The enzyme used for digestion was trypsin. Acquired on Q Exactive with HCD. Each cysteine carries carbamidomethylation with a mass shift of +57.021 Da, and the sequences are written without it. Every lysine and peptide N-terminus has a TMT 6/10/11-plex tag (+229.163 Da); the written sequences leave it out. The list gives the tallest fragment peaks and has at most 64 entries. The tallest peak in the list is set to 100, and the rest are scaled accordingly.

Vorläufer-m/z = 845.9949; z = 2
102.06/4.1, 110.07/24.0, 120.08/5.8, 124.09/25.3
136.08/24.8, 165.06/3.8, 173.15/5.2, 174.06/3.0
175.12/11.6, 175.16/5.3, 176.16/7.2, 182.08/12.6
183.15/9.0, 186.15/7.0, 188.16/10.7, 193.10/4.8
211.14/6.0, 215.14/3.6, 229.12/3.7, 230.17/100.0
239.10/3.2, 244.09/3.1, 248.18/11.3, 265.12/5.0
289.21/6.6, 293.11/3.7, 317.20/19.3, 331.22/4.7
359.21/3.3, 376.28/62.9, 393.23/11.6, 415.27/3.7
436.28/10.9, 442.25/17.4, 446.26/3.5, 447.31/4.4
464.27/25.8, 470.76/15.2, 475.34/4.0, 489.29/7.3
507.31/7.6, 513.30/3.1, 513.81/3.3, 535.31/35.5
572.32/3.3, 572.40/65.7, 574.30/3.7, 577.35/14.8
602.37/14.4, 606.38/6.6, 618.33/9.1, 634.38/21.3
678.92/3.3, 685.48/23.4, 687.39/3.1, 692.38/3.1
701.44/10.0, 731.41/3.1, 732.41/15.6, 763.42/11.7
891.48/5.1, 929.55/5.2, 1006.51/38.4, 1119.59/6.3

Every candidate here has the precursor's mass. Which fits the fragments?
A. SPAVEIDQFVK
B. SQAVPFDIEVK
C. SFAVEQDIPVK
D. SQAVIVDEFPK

(C)
The matched b and y ions number 3 for A, 3 for B, 12 for C and 2 for D.

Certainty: very high
Fragment assignments: 230.17 -> intact tag, 572.40 -> y3, 376.28 -> y1, 1006.51 -> b7, 535.31 -> b3, 464.27 -> b2, 685.48 -> y4, 634.38 -> b4, 317.20 -> b1, 763.42 -> b5, 436.28 -> a2, 183.15 -> internal-IP-CO, 507.31 -> a3, 289.21 -> a1, 606.38 -> a4, 1119.59 -> b8, 211.14 -> internal-IP, 120.08 -> imm(F), 891.48 -> b6, 102.06 -> imm(E), 475.34 -> y2, 229.12 -> internal-VE, 446.26 -> b2-H2O, 244.09 -> internal-QD